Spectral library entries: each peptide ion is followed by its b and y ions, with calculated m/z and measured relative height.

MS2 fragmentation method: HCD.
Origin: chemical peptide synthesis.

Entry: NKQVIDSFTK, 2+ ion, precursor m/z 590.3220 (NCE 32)
- 147.113:3140 (y1+)
- 243.145:6284 (b2+)
- 248.160:4175 (y2+)
- 349.695:51 (b6++)
- 355.690:144 (y6++)
- 371.204:4958 (b3+)
- 393.211:117 (b7++)
- 395.229:1443 (y3+)
- 469.253:107 (y8++)
- 470.272:1561 (b4+)
- 482.261:5825 (y4+)
- 517.269:136 (b9++)
- 533.301:3281 (y9++)
- 583.356:587 (b5+)
- 597.288:3958 (y5+)
- 698.383:629 (b6+)
- 710.372:6177 (y6+)
- 785.415:242 (b7+)
- 809.440:10000 (y7+)
- 932.484:366 (b8+)
- 937.499:8438 (y8+)
- 1033.531:205 (b9+)
- 1065.594:122 (y9+)

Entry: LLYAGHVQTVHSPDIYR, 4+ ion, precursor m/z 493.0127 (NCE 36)
- 175.119:2220 (y1+)
- 227.175:1931 (b2+)
- 332.177:1633 (y5++)
- 338.182:928 (y2+)
- 375.693:298 (y6++)
- 390.239:58 (b3+)
- 444.222:1648 (y7++)
- 451.266:5420 (y3+)
- 484.585:562 (y12+++)
- 493.756:219 (y8++)
- 503.592:697 (y13+++)
- 527.271:673 (y14+++)
- 544.280:323 (y9++)
- 566.293:2128 (y4+)
- 581.625:361 (y15+++)
- 608.309:444 (y10++)
- 619.320:106 (y16+++)
- 657.844:1133 (y11++)
- 663.346:10000 (y5+)
- 702.375:79 (b13++)
- 726.373:461 (y12++)
- 750.378:7085 (y6+)
- 754.884:801 (y13++)
- 790.402:920 (y14++)
- 871.934:180 (y15++)
- 887.437:4243 (y7+)
- 986.505:891 (y8+)
- 1087.553:1154 (y9+)
- 1215.612:1056 (y10+)
- 1314.680:502 (y11+)

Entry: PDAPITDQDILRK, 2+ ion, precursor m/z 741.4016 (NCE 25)
- 147.113:438 (y1+)
- 213.087:1371 (b2+)
- 284.124:3044 (b3+)
- 303.214:631 (y2+)
- 381.177:340 (b4+)
- 416.298:445 (y3+)
- 494.261:602 (b5+)
- 529.382:669 (y4+)
- 551.317:316 (y9++)
- 599.843:4883 (y10++)
- 635.362:10000 (y11++)
- 644.409:385 (y5+)
- 668.349:926 (b12++)
- 692.875:837 (y12++)
- 710.336:1521 (b7+)
- 772.468:1445 (y6+)
- 887.495:907 (y7+)
- 953.421:484 (b9+)
- 988.542:2024 (y8+)
- 1101.626:601 (y9+)
- 1198.679:3164 (y10+)
- 1269.716:576 (y11+)

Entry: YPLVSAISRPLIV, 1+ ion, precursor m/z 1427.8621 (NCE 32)
- 473.276:4688 (b4+)
- 560.308:2345 (b5+)
- 631.345:5981 (b6+)
- 744.429:4070 (b7+)
- 868.561:2993 (y8+)
- 987.562:10000 (b9+)
- 1264.799:2981 (y12+)
- 1310.783:5459 (b12+)

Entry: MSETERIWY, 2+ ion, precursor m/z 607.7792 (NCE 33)
- 182.081:2435 (y1+)
- 219.080:1682 (b2+)
- 348.122:196 (b3+)
- 367.661:368 (b6++)
- 368.160:1188 (y2+)
- 517.242:253 (b8++)
- 637.346:1176 (y4+)
- 734.314:3513 (b6+)
- 766.388:1992 (y5+)
- 847.398:2798 (b7+)
- 867.436:6738 (y6+)
- 996.479:6113 (y7+)
- 1033.477:1562 (b8+)
- 1083.510:10000 (y8+)

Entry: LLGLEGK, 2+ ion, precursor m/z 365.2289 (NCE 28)
- 147.113:715 (y1+)
- 204.134:1826 (y2+)
- 227.175:1604 (b2+)
- 308.687:242 (y6++)
- 333.177:1146 (y3+)
- 446.261:296 (y4+)
- 503.282:10000 (y5+)
- 616.366:3906 (y6+)

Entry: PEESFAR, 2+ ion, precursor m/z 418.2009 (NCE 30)
- 175.119:1168 (y1+)
- 227.103:3069 (b2+)
- 240.632:34 (y4++)
- 246.156:417 (y2+)
- 356.145:698 (b3+)
- 393.224:650 (y3+)
- 443.177:163 (b4+)
- 480.257:3479 (y4+)
- 590.246:60 (b5+)
- 609.299:9019 (y5+)
- 661.283:39 (b6+)
- 738.342:10000 (y6+)

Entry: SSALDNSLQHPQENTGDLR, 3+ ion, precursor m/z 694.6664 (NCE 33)
- 175.071:1504 (b2+)
- 175.119:550 (y1+)
- 246.108:2957 (b3+)
- 288.203:8257 (y2+)
- 359.193:433 (b4+)
- 403.230:49 (y3+)
- 460.251:332 (y4+)
- 474.219:382 (b5+)
- 515.252:1243 (y9++)
- 561.299:313 (y5+)
- 583.781:2095 (y10++)
- 639.807:427 (b12++)
- 647.810:424 (y11++)
- 675.342:825 (y6+)
- 704.352:1161 (y12++)
- 747.868:2327 (y13++)
- 788.378:137 (b8+)
- 804.385:850 (y7+)
- 804.890:3335 (y14++)
- 862.403:7446 (y15++)
- 918.945:2664 (y16++)
- 932.443:732 (y8+)
- 954.464:1382 (y17++)
- 997.980:156 (y18++)
- 1029.496:10000 (y9+)
- 1166.555:2168 (y10+)
- 1278.607:153 (b12+)
- 1294.613:494 (y11+)

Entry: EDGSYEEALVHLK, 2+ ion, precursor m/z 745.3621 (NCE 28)
- 147.113:2037 (y1+)
- 245.077:1831 (b2+)
- 260.197:3379 (y2+)
- 302.098:1262 (b3+)
- 389.130:2039 (b4+)
- 397.256:10000 (y3+)
- 405.248:46 (y7++)
- 469.769:219 (y8++)
- 496.324:5098 (y4+)
- 551.301:2015 (y9++)
- 552.194:830 (b5+)
- 594.817:1105 (y10++)
- 609.408:3823 (y5+)
- 615.767:161 (b11++)
- 623.327:4539 (y11++)
- 680.445:5942 (y6+)
- 680.841:1550 (y12++)
- 681.236:561 (b6+)
- 809.488:7397 (y7+)
- 810.279:287 (b7+)
- 881.316:603 (b8+)
- 938.531:7729 (y8+)
- 994.400:503 (b9+)
- 1093.468:323 (b10+)
- 1101.594:4607 (y9+)
- 1188.626:1009 (y10+)
- 1230.527:520 (b11+)
- 1245.647:1490 (y11+)
- 1343.611:417 (b12+)
- 1360.674:186 (y12+)

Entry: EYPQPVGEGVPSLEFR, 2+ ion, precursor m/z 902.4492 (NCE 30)
- 175.119:211 (y1+)
- 293.113:747 (b2+)
- 322.187:1054 (y2+)
- 390.166:265 (b3+)
- 451.230:294 (y3+)
- 518.225:510 (b4+)
- 545.780:17 (y10++)
- 564.314:85 (y4+)
- 595.314:27 (y11++)
- 615.277:106 (b5+)
- 643.841:5691 (y12++)
- 651.346:183 (y5+)
- 707.870:277 (y13++)
- 714.346:187 (b6+)
- 748.399:6825 (y6+)
- 756.396:5322 (y14++)
- 771.367:92 (b7+)
- 837.928:338 (y15++)
- 847.467:410 (y7+)
- 900.410:102 (b8+)
- 904.489:2408 (y8+)
- 957.431:59 (b9+)
- 1033.531:681 (y9+)
- 1056.500:210 (b10+)
- 1090.553:4284 (y10+)
- 1189.621:592 (y11+)
- 1286.674:10000 (y12+)
- 1414.733:279 (y13+)
- 1511.785:436 (y14+)

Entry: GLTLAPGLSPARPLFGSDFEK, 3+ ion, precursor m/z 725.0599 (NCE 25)
- 147.113:19 (y1+)
- 171.113:157 (b2+)
- 272.160:454 (b3+)
- 385.245:237 (b4+)
- 423.224:100 (y3+)
- 456.282:754 (b5+)
- 553.334:23 (b6+)
- 682.354:133 (y12++)
- 725.870:305 (y13++)
- 782.412:85 (y14++)
- 810.923:255 (y15++)
- 859.449:10000 (y16++)
- 894.968:1958 (y17++)
- 951.510:566 (y18++)
- 1002.033:464 (y19++)
- 1039.510:32 (y9+)
- 1363.700:20 (y12+)

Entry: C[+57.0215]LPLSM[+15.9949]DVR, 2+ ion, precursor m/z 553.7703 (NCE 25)
- 175.119:224 (y1+)
- 274.122:3301 (b2+)
- 274.187:840 (y2+)
- 371.175:57 (b3+)
- 417.213:6382 (y7++)
- 473.755:197 (y8++)
- 484.259:51 (b4+)
- 536.250:208 (y4+)
- 623.282:725 (y5+)
- 736.366:308 (y6+)
- 833.419:10000 (y7+)